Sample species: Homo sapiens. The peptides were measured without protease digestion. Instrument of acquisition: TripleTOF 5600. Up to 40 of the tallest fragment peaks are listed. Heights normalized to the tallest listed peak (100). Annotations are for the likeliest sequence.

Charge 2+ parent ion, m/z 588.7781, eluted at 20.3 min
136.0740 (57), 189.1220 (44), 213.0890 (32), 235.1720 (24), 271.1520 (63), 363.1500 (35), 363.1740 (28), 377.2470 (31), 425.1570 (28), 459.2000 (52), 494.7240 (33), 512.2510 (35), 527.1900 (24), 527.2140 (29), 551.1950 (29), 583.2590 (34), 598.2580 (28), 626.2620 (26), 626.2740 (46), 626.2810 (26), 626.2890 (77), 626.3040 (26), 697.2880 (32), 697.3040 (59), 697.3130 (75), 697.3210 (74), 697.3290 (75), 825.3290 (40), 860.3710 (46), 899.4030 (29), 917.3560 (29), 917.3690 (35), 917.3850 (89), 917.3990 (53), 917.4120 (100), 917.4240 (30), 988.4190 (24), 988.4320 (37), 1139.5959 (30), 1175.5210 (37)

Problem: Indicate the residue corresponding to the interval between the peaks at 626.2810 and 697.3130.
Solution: The interval measures 71.0320 and matches alanine (A), residue mass 71.0371.

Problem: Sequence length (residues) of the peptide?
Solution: Residues: 12.

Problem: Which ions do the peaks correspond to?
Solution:
189.1220 y2 +AV
527.2140 b5
626.2810 b6 +V
697.3130 b7 +A
860.3710 b8 +Y
917.3990 b9 +G
988.4320 b10 +A
899.4030 b9-H2O
136.0740 Y immonium

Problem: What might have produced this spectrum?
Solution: NPDEAVAYGAAV
How sure: confident

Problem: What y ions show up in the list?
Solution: y2.

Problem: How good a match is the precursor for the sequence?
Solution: Theoretical m/z = 588.7802, thus error = -3.6 ppm.

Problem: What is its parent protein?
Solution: Heat shock-related 70 kDa protein 2 (HSPA2, P54652), residues 367 to 378 (not unique: other genes encoding it, 5).